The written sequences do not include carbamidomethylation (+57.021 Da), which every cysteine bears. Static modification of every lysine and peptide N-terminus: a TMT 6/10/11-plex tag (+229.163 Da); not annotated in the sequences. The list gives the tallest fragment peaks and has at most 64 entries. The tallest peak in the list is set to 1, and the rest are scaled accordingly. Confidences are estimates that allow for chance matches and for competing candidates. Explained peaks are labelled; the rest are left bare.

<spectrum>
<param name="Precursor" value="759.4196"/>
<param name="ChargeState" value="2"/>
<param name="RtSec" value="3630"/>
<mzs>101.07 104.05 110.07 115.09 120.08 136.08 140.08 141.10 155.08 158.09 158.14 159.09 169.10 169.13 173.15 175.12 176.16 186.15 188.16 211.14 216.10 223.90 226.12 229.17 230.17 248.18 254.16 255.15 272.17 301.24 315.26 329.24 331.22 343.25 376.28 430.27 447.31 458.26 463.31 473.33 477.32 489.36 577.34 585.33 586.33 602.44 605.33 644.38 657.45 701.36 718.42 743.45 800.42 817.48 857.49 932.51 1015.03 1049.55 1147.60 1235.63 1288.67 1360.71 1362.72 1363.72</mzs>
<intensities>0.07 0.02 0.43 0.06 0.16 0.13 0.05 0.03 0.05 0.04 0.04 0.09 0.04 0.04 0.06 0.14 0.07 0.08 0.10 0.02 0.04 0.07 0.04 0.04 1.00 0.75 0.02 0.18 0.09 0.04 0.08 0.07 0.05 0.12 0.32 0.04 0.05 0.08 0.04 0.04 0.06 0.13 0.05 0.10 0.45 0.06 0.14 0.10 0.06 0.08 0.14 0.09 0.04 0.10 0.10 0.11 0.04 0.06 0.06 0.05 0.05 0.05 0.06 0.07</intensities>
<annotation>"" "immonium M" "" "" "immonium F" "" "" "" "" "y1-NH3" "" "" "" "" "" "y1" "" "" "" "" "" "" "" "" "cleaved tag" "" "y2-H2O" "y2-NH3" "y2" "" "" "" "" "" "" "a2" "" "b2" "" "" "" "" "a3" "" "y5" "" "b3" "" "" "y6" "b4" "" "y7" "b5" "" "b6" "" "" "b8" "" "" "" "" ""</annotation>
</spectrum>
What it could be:
- PMFIVN(deam)TNVPR, probability 0.99
Elemental formula: C66[13C]4H113N16[15N]O18S
Monoisotopic mass: 1516.8275 Da
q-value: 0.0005
Species: Mus musculus
Neutral mass: 1516.825 Da

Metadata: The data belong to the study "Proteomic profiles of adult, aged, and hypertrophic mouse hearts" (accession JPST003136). The sample originates from Mus musculus. The sample: strain: C57BL/6J; material: heart left ventricle. Proteolysis was carried out with trypsin. Recorded with HCD fragmentation (instrument: Q Exactive).